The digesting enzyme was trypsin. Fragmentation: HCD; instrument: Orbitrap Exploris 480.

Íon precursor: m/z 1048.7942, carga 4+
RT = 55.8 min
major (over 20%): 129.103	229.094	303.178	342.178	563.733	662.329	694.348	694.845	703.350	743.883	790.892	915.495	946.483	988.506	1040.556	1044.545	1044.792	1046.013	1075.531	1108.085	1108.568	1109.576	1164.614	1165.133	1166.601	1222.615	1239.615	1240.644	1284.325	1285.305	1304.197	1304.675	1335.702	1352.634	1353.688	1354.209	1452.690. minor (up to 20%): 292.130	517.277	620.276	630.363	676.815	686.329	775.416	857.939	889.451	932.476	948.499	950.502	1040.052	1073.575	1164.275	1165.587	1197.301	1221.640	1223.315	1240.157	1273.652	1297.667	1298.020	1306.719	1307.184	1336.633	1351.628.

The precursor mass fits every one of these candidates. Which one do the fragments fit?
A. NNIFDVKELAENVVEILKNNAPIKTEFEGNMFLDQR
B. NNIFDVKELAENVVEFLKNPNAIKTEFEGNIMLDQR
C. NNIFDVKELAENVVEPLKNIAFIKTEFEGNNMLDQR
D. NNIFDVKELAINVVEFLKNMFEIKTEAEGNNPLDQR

Option B. The b and y ions that match come to 11 for A, 21 for B, 12 for C and 10 for D.

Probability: 99%
Peak identities:
303.18,y2
662.33,y5
775.42,y6
889.45,y7
946.48,y8
1075.53,y9
1351.63,y11
1452.69,y12
790.89,y13^2+
988.51,y17^2+
1109.58,y19^2+
1353.69,y23^2+
1284.33,y33^3+
229.09,b2
342.18,b3
703.35,b6
1073.58,b9
1273.65,b11
694.35,b12^2+
743.88,b13^2+
857.94,b15^2+
1297.67,b23-H2O^2+
1044.55,precursor-NH3^4+
694.85,b12^2+ isotope
1044.79,precursor-NH3^4+ isotope
1352.63,y11 isotope